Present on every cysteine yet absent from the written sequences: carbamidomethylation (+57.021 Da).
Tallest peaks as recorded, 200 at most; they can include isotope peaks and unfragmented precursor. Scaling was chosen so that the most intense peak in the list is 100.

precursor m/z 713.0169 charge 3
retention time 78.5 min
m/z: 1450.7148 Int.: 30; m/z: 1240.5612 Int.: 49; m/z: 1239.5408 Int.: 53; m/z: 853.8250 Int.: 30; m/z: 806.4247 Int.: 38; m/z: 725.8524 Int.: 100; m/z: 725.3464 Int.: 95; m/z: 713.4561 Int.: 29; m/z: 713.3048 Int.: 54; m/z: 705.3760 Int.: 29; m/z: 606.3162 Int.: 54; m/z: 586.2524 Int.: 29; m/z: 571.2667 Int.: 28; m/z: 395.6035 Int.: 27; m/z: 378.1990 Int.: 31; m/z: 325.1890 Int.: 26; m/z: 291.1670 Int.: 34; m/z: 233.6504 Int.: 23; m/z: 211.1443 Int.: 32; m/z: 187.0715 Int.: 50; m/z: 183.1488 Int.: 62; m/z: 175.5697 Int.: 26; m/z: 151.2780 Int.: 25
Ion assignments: 725.8524: y14^2 M+1 | 725.3464: y14^2 | 183.1488: int. PI-CO | 606.3162: y6 | 1239.5408: y12 | 187.0715: b2 | 806.4247: y8 | 291.1670: y3 | 211.1443: int. PI | 378.1990: y4 | 705.3760: y7 | 571.2667: b6-H2O | 325.1890: int. PIN
Proposed peptide: GEISTTVPINGDM[Oxidation]TVDLSSGK, probability 90%
PTMs: oxidation on M13 | Formula: C88H149N23O36S | Matched intensity: 66% | Bonds covered: 8 of 20 | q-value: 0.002 | Source protein: Vitellogenin (RvY_01318-1, A0A1D1UN12) | Residues: 1013-1033 | Observed mass: 2136.029 Da

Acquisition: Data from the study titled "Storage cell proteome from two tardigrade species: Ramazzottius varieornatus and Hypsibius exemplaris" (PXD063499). Species in the dataset: Ramazzottius varieornatus and Hypsibius exemplaris. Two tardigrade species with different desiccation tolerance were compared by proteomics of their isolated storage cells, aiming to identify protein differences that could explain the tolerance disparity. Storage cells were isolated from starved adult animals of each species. The sample: material: storage cells; treatment: starved 48 h. Digested with trypsin. Note that the data were acquired on Orbitrap Exploris 480 with HCD fragmentation.